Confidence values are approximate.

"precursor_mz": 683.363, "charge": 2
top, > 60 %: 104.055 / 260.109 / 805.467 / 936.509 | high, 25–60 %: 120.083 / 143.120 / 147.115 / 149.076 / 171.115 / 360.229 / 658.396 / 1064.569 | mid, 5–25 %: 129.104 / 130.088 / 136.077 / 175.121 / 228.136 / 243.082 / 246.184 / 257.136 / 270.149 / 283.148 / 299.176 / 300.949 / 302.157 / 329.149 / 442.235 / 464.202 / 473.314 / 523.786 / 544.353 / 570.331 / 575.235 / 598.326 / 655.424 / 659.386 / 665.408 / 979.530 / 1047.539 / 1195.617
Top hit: GLMQMFNAINVK
Probability correct: 99%
Chemical formula: C60H100N16O16S2; Calculated mass: 1364.6945 Da; Backbone bonds with an ion: 10 of 11; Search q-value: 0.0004; Precursor neutral mass: 1364.711 Da; Cleavage: one end was not made by the enzyme
What each peak is: immonium M = 104.06, immonium F = 120.08, y1-H2O = 129.10, y1-NH3 = 130.09, a2 = 143.12, y1 = 147.12, b2 = 171.12, int. IN = 228.14, y2 = 246.18, int. MQ = 260.11, int. NAI = 299.18, b3 = 302.16, y3 = 360.23, int. MFNA = 464.20, y4 = 473.31, y5 = 544.35, y6 = 658.40, y7 = 805.47, y8 = 936.51, y9-NH3 = 1047.54, y9 = 1064.57, y10 = 1195.62

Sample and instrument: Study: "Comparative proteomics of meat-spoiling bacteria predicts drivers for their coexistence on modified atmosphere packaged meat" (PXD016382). Experimental condition: material: bacterial cells; medium: meat simulation medium; time: exponential growth phase. Protein digestion was performed with trypsin. Precursors were fragmented using HCD; instrument: Q Exactive HF-X.